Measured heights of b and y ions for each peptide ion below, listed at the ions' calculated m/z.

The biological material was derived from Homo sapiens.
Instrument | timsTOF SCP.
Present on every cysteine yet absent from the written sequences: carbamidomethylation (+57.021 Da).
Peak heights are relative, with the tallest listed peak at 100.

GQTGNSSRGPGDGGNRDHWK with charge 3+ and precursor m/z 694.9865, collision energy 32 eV
[648.297, 100] (y12^2); [949.436, 96] (y18^2); [807.354, 87] (b17^2); [485.236, 75] (y8^2); [813.380, 74] (y15^2); [470.251, 72] (y3)

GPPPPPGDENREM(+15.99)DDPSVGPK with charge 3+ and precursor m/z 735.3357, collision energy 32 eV
[976.936, 100] (y18^2); [928.410, 72] (y17^2); [810.833, 71] (b15^2); [252.134, 64] (b3); [1025.463, 61] (y19^2); [400.255, 59] (y4); [349.187, 56] (b4); [879.884, 48] (y16^2);
[350.187, 48] (y7^2); [831.357, 47] (y15^2); [446.240, 42] (b5); [584.340, 38] (y6); [699.367, 36] (y7); [814.394, 23] (y8)

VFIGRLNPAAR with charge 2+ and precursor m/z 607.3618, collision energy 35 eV
[414.246, 100] (y4); [528.289, 93] (y5); [968.568, 89] (b9); [246.156, 88] (y2); [247.144, 79] (b2); [800.478, 57] (b7); [686.435, 56] (b6); [1039.605, 45] (b10);
[641.373, 42] (y6); [573.351, 37] (b5)

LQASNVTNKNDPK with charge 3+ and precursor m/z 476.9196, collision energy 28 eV
[816.421, 100] (y7); [641.823, 72] (b12^2); [558.786, 69] (y10^2); [244.166, 59] (y2); [473.235, 52] (y4); [715.373, 52] (y6); [594.304, 42] (y11^2); [601.330, 41] (y5);
[658.334, 41] (y12^2); [408.714, 40] (y7^2); [613.330, 38] (b6); [515.270, 34] (y9^2); [956.516, 34] (b9); [313.187, 33] (b3); [593.297, 33] (b11^2); [458.248, 33] (y8^2);
[359.193, 31] (y3); [514.262, 27] (b5); [242.150, 27] (b2); [1029.532, 24] (y9); [915.489, 20] (y8); [1187.601, 18] (y11); [1116.564, 10] (y10); [714.378, 8] (b7)

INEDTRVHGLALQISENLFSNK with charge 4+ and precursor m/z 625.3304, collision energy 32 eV
[603.815, 100] (b11^2); [767.417, 62] (y14^2); [660.357, 56] (b12^2); [568.296, 53] (b10^2); [938.458, 53] (y8); [261.156, 52] (y2); [945.987, 52] (b17^2); [724.386, 50] (b13^2);
[780.928, 47] (b14^2); [828.421, 47] (b7); [357.177, 46] (b3); [511.754, 46] (b9^2); [608.340, 45] (y5); [472.204, 44] (b4); [722.383, 42] (y6); [1051.542, 40] (y9);
[348.188, 39] (y3); [888.966, 37] (b16^2); [495.256, 36] (y4); [426.217, 31] (y7^2); [729.353, 30] (b6); [965.480, 30] (b8); [851.426, 25] (y7)

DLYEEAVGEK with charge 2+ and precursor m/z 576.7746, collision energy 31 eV
[392.182, 100] (b3); [877.394, 95] (b8); [650.267, 94] (b5); [632.325, 88] (y6); [761.368, 73] (y7); [503.282, 53] (y5); [333.177, 48] (y3); [1006.436, 43] (b9)

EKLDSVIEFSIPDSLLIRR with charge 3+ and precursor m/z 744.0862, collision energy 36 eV
[987.057, 100] (y17^2); [930.515, 76] (y16^2); [371.229, 71] (b3); [379.256, 71] (y6^2); [585.354, 60] (y10^2); [779.951, 60] (y13^2); [485.296, 56] (y8^2); [873.001, 52] (y15^2);
[444.304, 51] (y3); [757.504, 49] (y6); [658.888, 49] (y11^2); [486.256, 47] (b4); [541.838, 43] (y9^2); [969.584, 43] (y8); [723.409, 38] (y12^2); [829.485, 36] (y14^2);
[914.483, 35] (b8); [557.388, 33] (y4); [1061.551, 30] (b9); [785.440, 27] (b7); [672.356, 27] (b6); [258.145, 26] (b2)

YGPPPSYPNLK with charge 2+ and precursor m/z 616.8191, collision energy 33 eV
[915.493, 100] (y8); [471.293, 89] (y4); [762.346, 65] (b7); [818.441, 65] (y7); [634.356, 64] (y5); [318.145, 54] (b3); [599.282, 53] (b6); [260.197, 52] (y2);
[415.198, 49] (b4); [721.388, 49] (y6); [1012.546, 32] (y9)

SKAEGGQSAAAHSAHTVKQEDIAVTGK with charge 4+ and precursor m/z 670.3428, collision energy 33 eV
[591.779, 100] (b13^2); [287.171, 99] (b3); [792.423, 93] (y15^2); [473.235, 86] (b5); [658.315, 83] (b7); [795.885, 76] (b17^2); [305.182, 56] (y3); [644.859, 52] (y12^2);
[859.932, 46] (b18^2); [588.372, 44] (y6); [832.441, 44] (y8); [530.257, 40] (b6); [960.500, 37] (y9); [703.398, 28] (y7)

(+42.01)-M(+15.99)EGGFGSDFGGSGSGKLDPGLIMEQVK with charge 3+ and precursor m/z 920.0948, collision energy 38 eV
[433.139, 100] (b4); [921.386, 92] (b19^2); [886.964, 84] (y18^2); [374.240, 79] (y3); [829.943, 77] (y16^2); [503.282, 69] (y4); [1061.528, 65] (y21^2); [714.400, 64] (y13^2);
[1285.116, 63] (y26^2); [1090.039, 61] (y22^2); [507.786, 59] (y9^2); [960.498, 59] (y19^2); [580.207, 58] (b5); [565.300, 58] (y10^2); [1062.981, 57] (b22^2); [634.323, 53] (y5);
[376.117, 50] (b3); [872.860, 50] (b18^2); [637.229, 48] (b6); [757.916, 48] (y14^2); [786.427, 45] (y15^2); [319.096, 45] (b2); [1220.594, 41] (y25^2); [1018.012, 39] (y20^2);
[1163.573, 37] (y23^2); [724.261, 33] (b7); [1006.439, 33] (b21^2); [986.356, 31] (b9); [1129.592, 28] (y10); [1014.565, 27] (y9); [858.453, 18] (y17^2); [747.407, 17] (y6)

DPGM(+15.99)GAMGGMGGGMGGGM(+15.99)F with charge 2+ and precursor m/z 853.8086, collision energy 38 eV
[615.227, 100] (y6); [427.165, 97] (y4); [545.202, 93] (b6); [921.326, 80] (b10); [313.122, 79] (y2); [370.143, 72] (y3); [1223.431, 69] (b14); [790.286, 66] (b9);
[474.165, 64] (b5); [484.186, 61] (y5); [1031.374, 56] (y12); [729.269, 52] (y8); [676.243, 46] (b7); [786.291, 43] (y9); [672.248, 38] (y7)